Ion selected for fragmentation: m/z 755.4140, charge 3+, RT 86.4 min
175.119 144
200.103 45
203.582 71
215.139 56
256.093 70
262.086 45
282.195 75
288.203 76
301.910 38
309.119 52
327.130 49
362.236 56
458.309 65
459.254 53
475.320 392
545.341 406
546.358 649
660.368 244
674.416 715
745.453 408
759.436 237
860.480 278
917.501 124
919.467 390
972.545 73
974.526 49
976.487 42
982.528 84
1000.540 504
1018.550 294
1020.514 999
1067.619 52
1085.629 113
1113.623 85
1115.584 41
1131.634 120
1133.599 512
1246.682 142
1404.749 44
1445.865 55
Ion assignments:
175.12  y1
200.10  int(AQ)
215.14  int(TL)
262.09  int(TC(cam))
288.20  y2
362.24  b1
458.31  y4
475.32  b2
545.34  y5
546.36  b3
660.37  y6
674.42  b4
745.45  b5
759.44  y7
860.48  b6
917.50  b7
919.47  y8
1000.54  b8-H2O
1018.55  b8
1020.51  y9
1113.62  b9-H2O
1115.58  y10-H2O
1131.63  b9
1133.60  y10
1246.68  y11
1404.75  y13
Best candidate: (tmtpro)-GLAQADGTLITC(cam)VDSGILR
Conf.: secure, 99%
Formula: C90[13C]7H167N25[15N]2O32S
Precursor mass error: +1.5 ppm
Explained intensity: 89%
Cleavages seen: 17 of 18
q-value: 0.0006
Residues the ladder does not order: G16-I17

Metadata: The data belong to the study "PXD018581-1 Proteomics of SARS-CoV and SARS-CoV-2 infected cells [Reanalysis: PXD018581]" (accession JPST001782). The sample was digested using trypsin. What were the spectra measured on? Q Exactive HF-X.